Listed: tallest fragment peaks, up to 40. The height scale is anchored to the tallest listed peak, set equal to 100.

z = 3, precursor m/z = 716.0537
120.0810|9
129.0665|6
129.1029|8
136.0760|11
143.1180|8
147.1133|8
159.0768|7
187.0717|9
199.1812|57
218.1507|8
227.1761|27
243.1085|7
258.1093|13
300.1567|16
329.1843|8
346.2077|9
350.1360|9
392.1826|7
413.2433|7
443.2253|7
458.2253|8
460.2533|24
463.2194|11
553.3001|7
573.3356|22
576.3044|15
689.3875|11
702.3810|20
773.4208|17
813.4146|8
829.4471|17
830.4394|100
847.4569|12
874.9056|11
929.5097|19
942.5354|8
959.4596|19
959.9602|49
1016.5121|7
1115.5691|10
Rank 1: ILYDALGTLADAVGAELNQAK - 99%
Modifications: none | Theoretical neutral mass: 2145.1317 Da | Mass error: +3.5 ppm | Bond coverage: 14 of 20 | Observed mass: 2145.139 Da | Residues whose order the peaks leave open: Y3-A5, G7-T8, L9-A10, D11-A12
Fragment assignments:
y8	830.4394
a2	199.1812
b2	227.1761
y4	460.2533
y5	573.3356
y6	702.3810
y9	929.5097
y7	773.4208
b8-H2O	829.4471
int(DAL)	300.1567
b5	576.3044
int(ADA)	258.1093
b8	847.4569
int(LYDA)	463.2194
b6	689.3875
imm Y	136.0760
y11	1115.5691
int(YDA)	350.1360
int(DA)	187.0717
y3	346.2077
y1	147.1133
y3-NH3	329.1843
y1-H2O	129.1029
y2	218.1507
y8-NH3	813.4146
b9-H2O	942.5354
int(NQ)	243.1085
y4-NH3	443.2253
int(LYD)	392.1826
int(GT)	159.0768
int(GA)	129.0665

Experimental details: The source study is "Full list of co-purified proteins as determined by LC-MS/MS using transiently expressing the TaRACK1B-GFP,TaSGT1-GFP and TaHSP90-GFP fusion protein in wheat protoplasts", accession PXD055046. The sample was sourced from Triticum aestivum. Recorded for this sample: material: protoplasts; genotype: transient expression of TaSGT1-GFP; treatment: bait TaSGT1-GFP; time: 16 h after transfection; extract: immunoprecipitation eluate. The peptides come from proteins digested with trypsin. Spectra were acquired by HCD fragmentation.